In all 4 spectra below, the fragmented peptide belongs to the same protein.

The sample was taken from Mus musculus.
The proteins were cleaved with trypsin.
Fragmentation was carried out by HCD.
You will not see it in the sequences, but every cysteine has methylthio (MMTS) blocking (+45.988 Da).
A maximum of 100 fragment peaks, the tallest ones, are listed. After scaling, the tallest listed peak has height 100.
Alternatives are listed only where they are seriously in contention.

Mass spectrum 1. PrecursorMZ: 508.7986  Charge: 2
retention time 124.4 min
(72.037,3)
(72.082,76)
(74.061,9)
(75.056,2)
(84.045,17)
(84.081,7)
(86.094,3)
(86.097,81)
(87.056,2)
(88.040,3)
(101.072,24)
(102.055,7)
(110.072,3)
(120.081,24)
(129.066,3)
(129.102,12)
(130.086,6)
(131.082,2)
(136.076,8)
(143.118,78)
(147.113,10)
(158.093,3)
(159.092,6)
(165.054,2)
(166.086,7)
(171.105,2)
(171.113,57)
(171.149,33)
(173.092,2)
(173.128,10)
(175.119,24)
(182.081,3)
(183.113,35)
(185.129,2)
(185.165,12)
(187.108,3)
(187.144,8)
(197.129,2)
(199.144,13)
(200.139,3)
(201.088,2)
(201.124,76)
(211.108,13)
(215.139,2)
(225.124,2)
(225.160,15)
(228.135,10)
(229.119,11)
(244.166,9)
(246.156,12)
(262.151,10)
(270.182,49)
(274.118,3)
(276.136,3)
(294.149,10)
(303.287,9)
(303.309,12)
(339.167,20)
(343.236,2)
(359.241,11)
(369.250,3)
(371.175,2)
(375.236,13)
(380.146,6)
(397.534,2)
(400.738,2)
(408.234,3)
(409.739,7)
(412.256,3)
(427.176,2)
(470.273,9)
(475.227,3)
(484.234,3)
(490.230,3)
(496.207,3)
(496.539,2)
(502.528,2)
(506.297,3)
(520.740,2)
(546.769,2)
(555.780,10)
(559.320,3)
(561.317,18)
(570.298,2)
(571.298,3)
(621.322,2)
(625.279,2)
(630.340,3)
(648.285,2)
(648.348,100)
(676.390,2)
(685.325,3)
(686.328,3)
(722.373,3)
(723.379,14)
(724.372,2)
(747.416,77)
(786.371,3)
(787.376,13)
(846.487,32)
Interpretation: GIVVSWLSR
Posterior probability: 0.99
Fragment matches:
* 72.082 = V immonium
* 86.097 = L/I immonium
* 143.118 = a2
* 158.093 = y1-NH3
* 159.092 = W immonium
* 171.113 = b2
* 171.149 = internal VV-CO
* 173.128 = internal LS-CO
* 175.119 = y1
* 183.113 = internal LS-H2O
* 187.108 = internal VS
* 199.144 = internal VV
* 201.124 = internal LS
* 262.151 = y2
* 270.182 = b3
* 274.118 = internal SW
* 369.250 = b4
* 375.236 = y3
* 561.317 = y4
* 630.340 = y5-H2O
* 648.348 = y5
* 747.416 = y6
* 846.487 = y7

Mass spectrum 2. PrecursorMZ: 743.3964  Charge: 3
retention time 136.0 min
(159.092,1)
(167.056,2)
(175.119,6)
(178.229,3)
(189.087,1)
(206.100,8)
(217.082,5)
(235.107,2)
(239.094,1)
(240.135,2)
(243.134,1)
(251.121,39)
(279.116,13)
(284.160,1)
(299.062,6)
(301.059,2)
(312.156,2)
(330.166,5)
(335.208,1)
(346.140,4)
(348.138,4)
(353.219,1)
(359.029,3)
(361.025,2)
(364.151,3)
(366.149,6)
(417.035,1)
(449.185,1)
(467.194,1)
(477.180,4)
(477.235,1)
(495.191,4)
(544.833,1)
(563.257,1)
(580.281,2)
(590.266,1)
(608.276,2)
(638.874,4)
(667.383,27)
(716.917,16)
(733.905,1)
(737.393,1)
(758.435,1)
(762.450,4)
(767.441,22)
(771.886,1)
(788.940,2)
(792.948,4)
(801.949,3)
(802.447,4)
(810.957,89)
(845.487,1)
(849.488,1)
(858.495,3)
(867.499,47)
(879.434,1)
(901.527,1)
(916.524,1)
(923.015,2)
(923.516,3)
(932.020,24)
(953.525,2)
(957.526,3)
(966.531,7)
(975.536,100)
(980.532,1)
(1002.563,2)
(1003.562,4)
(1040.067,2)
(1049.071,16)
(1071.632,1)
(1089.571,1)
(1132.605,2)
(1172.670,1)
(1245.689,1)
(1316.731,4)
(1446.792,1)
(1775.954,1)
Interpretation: MFSELSTVGSTGIRPTYILR
Posterior probability: 0.99
Fragment matches:
* 175.119 = y1
* 189.087 = internal ST
* 217.082 = internal SE
* 235.107 = internal FS
* 243.134 = internal EL
* 251.121 = a2
* 279.116 = b2
* 312.156 = internal SEL-H2O
* 330.166 = internal SEL
* 346.140 = internal FSE-H2O
* 348.138 = b3-H2O
* 364.151 = internal FSE
* 366.149 = b3
* 467.194 = a4
* 477.180 = b4-H2O
* 477.235 = internal FSEL
* 495.191 = b4
* 544.833 = y9^2
* 580.281 = a5
* 590.266 = b5-H2O
* 608.276 = b5
* 638.874 = y11^2
* 667.383 = y12^2
* 716.917 = y13^2
* 737.393 = prec-H2O^3
* 758.435 = y14-H2O^2
* 762.450 = y6
* 767.441 = y14^2
* 801.949 = y15-H2O^2
* 802.447 = y15-NH3^2
* 810.957 = y15^2
* 858.495 = y16-H2O^2
* 867.499 = y16^2
* 901.527 = y7-NH3
* 923.015 = y17-H2O^2
* 923.516 = y17-NH3^2
* 932.020 = y17^2
* 966.531 = y18-H2O^2
* 975.536 = y18^2
* 1040.067 = y19-H2O^2
* 1049.071 = y19^2
* 1071.632 = y9-NH3
* 1172.670 = y10-NH3
* 1316.731 = y12-NH3

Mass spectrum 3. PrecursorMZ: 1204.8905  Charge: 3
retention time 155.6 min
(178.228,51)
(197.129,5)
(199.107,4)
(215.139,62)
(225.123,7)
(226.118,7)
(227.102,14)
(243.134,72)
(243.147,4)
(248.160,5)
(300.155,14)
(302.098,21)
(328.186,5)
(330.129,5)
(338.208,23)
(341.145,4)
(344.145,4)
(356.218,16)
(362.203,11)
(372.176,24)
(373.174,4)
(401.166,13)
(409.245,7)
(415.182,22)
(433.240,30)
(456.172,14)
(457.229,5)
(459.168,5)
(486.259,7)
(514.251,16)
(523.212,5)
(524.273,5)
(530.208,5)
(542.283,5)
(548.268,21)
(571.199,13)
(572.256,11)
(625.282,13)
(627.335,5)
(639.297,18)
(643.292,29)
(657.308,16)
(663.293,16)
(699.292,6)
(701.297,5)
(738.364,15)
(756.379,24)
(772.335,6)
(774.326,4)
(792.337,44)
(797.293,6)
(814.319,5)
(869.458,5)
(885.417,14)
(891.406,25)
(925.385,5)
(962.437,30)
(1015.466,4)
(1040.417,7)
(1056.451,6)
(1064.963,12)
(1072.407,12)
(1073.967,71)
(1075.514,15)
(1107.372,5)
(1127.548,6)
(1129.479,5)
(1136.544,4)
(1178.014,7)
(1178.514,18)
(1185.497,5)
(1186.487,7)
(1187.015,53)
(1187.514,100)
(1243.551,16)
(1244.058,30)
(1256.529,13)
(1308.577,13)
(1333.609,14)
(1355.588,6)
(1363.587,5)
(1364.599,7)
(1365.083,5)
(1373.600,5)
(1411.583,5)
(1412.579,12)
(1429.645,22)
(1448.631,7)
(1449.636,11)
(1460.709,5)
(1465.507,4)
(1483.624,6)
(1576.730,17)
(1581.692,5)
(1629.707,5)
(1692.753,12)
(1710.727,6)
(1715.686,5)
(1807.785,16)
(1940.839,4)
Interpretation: EIIADDVLEEIPEPQDDDKDEELAVEDDANTK
Posterior probability: 0.99
Fragment matches:
* 199.107 = internal PE-CO
* 215.139 = a2
* 225.123 = b2-H2O
* 226.118 = internal PQ
* 227.102 = internal PE
* 243.134 = b2
* 248.160 = y2
* 300.155 = internal IAD
* 302.098 = internal ADD
* 328.186 = internal DVL
* 330.129 = internal DDV
* 338.208 = b3-H2O
* 341.145 = internal PQD
* 344.145 = internal VED
* 356.218 = b3
* 362.203 = y3
* 372.176 = internal LEE
* 373.174 = internal KDE
* 401.166 = internal ADDV
* 409.245 = b4-H2O
* 415.182 = internal IADD
* 433.240 = y4
* 456.172 = internal PQDD
* 457.229 = internal DVLE
* 459.168 = internal VEDD
* 524.273 = b5-H2O
* 542.283 = b5
* 548.268 = y5
* 571.199 = internal PQDDD
* 639.297 = b6-H2O
* 657.308 = b6
* 663.293 = y6
* 699.292 = internal PQDDDK
* 738.364 = b7-H2O
* 756.379 = b7
* 774.326 = y7-H2O
* 792.337 = y7
* 869.458 = b8
* 891.406 = y8
* 962.437 = y9
* 1064.963 = y19-H2O^2
* 1073.967 = y19^2
* 1075.514 = y10
* 1127.548 = b10
* 1129.479 = y20-H2O^2
* 1178.014 = y21-H2O^2
* 1178.514 = y21-NH3^2
* 1187.015 = y21^2
* 1187.514 = y21^2 iso1
* 1243.551 = y22^2
* 1244.058 = y22^2 iso1
* 1333.609 = y12
* 1363.587 = y24-H2O^2
* 1448.631 = y13
* 1449.636 = y13 iso1
* 1576.730 = y14
* 1581.692 = b28-H2O^2

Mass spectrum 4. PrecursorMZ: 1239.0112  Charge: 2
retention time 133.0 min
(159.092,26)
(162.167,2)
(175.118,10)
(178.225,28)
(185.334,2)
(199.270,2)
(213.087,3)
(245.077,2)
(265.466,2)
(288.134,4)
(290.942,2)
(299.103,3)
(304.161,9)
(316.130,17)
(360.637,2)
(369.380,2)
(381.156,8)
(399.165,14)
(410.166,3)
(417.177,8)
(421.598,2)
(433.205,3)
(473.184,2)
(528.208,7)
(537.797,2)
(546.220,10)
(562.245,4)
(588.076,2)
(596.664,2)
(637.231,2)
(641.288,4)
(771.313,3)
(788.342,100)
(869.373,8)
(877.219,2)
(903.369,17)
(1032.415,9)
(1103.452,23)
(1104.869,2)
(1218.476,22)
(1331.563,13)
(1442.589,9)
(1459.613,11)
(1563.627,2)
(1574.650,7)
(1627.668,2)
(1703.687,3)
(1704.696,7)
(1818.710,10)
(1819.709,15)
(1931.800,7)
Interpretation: ETWELDEDQLDAEDPEEEER
Posterior probability: 0.99
Fragment matches:
* 159.092 = W immonium
* 175.118 = y1
* 213.087 = b2-H2O
* 245.077 = internal DE
* 288.134 = internal TW
* 304.161 = y2
* 316.130 = internal WE
* 399.165 = b3-H2O
* 417.177 = b3
* 433.205 = y3
* 528.208 = b4-H2O
* 546.220 = b4
* 562.245 = y4
* 641.288 = b5-H2O
* 771.313 = y6-NH3
* 788.342 = y6
* 903.369 = b7
* 1032.415 = y8
* 1103.452 = y9
* 1218.476 = y10
* 1331.563 = y11
* 1442.589 = y12-NH3
* 1459.613 = y12
* 1574.650 = b13
* 1703.687 = y14
* 1818.710 = y15
* 1819.709 = y15 iso1
* 1931.800 = y16

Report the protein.
Ribosomal biogenesis protein LAS1L (Las1l, A2BE28).

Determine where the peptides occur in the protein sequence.
GIVVSWLSR (25-33), ETWELDEDQLDAEDPEEEER (180-199), EIIADDVLEEIPEPQDDDKDEELAVEDDANTK (200-231), MFSELSTVGSTGIRPTYILR (386-405).

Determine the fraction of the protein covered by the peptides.
They cover 10% of the protein, 81 of its 776 residues.